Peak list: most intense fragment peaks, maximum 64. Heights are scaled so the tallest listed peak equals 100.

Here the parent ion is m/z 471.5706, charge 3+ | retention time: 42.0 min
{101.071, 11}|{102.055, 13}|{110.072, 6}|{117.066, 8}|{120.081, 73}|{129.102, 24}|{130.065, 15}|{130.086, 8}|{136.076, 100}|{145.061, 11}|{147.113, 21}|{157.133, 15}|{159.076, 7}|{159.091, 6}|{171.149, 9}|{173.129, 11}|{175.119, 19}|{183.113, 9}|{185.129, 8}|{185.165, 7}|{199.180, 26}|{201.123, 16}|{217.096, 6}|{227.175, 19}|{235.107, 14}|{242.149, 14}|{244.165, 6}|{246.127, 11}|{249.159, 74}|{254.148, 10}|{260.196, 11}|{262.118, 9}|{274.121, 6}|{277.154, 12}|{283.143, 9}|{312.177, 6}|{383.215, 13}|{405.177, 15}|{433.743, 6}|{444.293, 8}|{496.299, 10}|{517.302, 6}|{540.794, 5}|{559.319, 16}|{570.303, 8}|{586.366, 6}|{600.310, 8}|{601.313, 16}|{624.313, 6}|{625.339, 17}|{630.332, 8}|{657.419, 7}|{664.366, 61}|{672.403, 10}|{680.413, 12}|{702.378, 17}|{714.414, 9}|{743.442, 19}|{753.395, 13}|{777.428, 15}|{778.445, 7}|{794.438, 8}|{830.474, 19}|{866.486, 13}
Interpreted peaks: 175.119 (y1 +R), 312.177 (y2 +H), 383.215 (y3 +A), 496.299 (y4 +L), 625.339 (y5 +E), 753.395 (y6 +Q), 866.486 (y7 +L), 433.743 (y7(2+)), 570.303 (y9(2+) +C[Carbamidomethyl]I), 145.061 (b2 +SG), 117.066 (a2), 101.071 (imm(Q)), 102.055 (imm(E)), 110.072 (imm(H))
Hits:
1) SGEC[Carbamidomethyl]ILQELAHR: strong, 90%
Modified residues: carbamidomethylation on C4
Elemental formula: C58H97N19O20S
Theoretical neutral mass: 1411.6878 Da
Precursor mass error: +1.5 ppm
Intensity explained: 16%
Backbone bonds with an ion: 9 of 11
Order not fixed by the main ion series: S1-G2, C4-I5

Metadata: Digestion was done with trypsin.